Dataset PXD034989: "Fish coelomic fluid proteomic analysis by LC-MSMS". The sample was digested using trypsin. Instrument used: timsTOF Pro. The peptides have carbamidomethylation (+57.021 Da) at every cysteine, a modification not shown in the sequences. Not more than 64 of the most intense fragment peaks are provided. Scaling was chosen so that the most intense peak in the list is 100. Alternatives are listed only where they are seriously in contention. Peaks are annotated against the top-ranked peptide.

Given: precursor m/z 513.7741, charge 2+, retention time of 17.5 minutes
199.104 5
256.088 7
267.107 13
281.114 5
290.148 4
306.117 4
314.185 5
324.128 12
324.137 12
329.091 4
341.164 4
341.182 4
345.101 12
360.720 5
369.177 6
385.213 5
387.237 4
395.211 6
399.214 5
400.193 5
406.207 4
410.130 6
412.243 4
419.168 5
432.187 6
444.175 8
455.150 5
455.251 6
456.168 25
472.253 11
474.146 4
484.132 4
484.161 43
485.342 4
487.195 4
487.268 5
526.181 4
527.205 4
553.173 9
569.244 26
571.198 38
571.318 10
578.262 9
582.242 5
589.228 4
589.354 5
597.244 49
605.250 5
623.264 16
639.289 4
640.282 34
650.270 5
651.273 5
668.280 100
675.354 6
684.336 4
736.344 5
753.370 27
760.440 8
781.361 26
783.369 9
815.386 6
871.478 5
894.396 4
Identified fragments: b2 at 267.11 | b3-H2O at 306.12 | b3 at 324.13 | a4 at 456.17 | b4 at 484.16 | b5 at 597.24 | a6 at 640.28 | b6-H2O at 650.27 | b6 at 668.28 | a7 at 753.37 | y7 at 760.44 | b7 at 781.36 | y8-H2O at 871.48
Proposed sequence: HEGCLALVK (confidence 99%)
Modifications: only the fixed ones; Calculated monoisotopic mass: 1025.5328 Da; Precursor mass error: +0.8 ppm; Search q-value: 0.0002; Observed mass: 1025.534 Da